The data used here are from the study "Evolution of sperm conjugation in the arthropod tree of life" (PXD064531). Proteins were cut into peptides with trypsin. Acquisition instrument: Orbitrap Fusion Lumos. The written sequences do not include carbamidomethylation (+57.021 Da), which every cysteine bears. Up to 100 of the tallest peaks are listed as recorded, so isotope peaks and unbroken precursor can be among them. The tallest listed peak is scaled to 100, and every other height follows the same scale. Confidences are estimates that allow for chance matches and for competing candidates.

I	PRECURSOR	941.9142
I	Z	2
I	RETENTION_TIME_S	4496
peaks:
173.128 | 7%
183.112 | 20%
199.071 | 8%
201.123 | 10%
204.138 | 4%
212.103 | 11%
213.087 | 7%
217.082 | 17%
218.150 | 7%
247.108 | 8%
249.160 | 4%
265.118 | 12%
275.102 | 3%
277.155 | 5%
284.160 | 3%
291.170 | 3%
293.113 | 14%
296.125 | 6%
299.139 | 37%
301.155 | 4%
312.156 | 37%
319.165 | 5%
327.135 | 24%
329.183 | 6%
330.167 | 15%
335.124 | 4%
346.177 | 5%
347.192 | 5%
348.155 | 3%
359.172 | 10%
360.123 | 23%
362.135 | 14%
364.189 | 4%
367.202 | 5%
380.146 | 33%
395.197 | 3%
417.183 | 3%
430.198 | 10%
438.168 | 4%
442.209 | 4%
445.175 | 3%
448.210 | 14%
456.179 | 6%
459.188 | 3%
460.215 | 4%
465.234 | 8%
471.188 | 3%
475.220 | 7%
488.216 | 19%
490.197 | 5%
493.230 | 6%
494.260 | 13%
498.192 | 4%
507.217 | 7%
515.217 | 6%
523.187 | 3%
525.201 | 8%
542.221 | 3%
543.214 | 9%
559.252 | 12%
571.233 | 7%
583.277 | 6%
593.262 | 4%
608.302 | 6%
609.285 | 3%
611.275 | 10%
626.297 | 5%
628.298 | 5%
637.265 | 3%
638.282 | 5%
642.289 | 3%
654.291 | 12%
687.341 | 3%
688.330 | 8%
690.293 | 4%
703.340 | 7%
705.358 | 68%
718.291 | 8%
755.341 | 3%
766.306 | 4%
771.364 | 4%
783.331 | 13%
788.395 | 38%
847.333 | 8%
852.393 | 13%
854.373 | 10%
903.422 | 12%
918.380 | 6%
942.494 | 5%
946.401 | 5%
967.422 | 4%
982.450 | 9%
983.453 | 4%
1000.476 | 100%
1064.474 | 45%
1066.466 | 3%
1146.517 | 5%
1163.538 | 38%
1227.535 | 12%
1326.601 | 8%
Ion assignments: y2 +AK 218.15; y3 +E 347.19; y4 +F 494.26; y5 +N 608.30; y6 +P 705.36; y7 +M(ox) 852.39; y8 +D 967.42; y9 +P 1064.47; y10 +Y 1227.54; b2 +LS 201.12; b3 +E 330.17; b4 +Y 493.23; y3-H2O 329.18; y6-H2O 687.34; y6-NH3 688.33; y7-CH4SO 788.40; y8-CH4SO 903.42; y9-CH4SO 1000.48; y10-CH4SO 1163.54; y11-CH4SO 1326.60; b2-H2O 183.11; b3-H2O 312.16; b4-H2O 475.22; b5-H2O 638.28; a2 173.13; a4 465.23; internal-FEA 348.16; internal-PNF 359.17; internal-PDM(ox) 360.12; internal-SEY-H2O 362.14; internal-SEY 380.15; internal-EYY-H2O 438.17; internal-EYY 456.18; internal-PNFE 488.22; internal-YYY 490.20; internal-YPDM(ox) 523.19; internal-PNFEA 559.25; internal-PDM(ox)PNF 718.29
Candidates, best first:
1. LSEYYYPDM(ox)PNFEAK | very strong
Modifications: oxidation on M9; Monoisotopic mass: 1881.8131 Da; Explained intensity: 60%; Observed mass: 1881.814 Da